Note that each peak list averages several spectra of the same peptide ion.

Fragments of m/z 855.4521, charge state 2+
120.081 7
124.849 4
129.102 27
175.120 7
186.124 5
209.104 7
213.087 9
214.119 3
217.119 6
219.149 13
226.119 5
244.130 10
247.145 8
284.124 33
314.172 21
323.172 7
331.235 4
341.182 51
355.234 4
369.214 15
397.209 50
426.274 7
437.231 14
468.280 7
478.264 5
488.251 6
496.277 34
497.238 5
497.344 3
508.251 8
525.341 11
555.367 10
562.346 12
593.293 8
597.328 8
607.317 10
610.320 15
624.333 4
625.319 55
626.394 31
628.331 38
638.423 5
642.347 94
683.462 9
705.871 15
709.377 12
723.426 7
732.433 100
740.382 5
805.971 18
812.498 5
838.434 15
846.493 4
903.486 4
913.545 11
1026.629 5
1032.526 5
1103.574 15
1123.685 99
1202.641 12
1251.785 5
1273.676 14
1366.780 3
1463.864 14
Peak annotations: 175.120 (y1 +R), 903.486 (y8), 1032.526 (y9 +E), 1103.574 (y10 +A), 1202.641 (y11 +V), 1273.676 (y12 +A), 705.871 (y13^2 +H), 437.231 (b3 +LWH), 628.331 (y12-18^2)
Hits:
* LWHAVAEATDLKAER, 90%
Mods: none
Formula: C76H120N22O23
Cleavages seen: 7 of 14

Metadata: Sample from Escherichia coli. Fragmentation mode: HCD.